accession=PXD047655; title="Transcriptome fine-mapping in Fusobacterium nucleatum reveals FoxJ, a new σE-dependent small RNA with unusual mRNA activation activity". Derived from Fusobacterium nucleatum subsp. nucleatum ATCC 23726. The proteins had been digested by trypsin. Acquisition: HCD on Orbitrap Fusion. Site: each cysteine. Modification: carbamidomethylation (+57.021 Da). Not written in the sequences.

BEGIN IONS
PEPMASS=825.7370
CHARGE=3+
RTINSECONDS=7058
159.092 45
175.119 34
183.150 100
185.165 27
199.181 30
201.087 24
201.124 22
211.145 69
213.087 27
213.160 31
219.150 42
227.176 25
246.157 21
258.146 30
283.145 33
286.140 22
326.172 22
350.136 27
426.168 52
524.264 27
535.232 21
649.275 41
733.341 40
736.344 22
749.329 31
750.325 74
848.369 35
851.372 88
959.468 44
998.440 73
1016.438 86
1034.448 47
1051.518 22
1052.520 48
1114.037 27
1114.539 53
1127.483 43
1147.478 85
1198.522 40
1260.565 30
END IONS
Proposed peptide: DKWGDFPIIAAGGIWDN[+0.9840]DDIQK
Estimated probability: 0.45
Alternative assignments: DKWGDFPIIAAGGIWDNDDIQ[+0.9840]K (0.05); something unlisted (0.50)
These differ only in where the modification sits.
Neutral mass: 2474.189 Da
What each peak is (top candidate):
- y8-H2O, 1016.438
- y8, 1034.448
- imm(W), 159.092
- b8, 959.468
- y6, 733.341
- y7, 848.369
- b6, 749.329
- y2-NH3, 258.146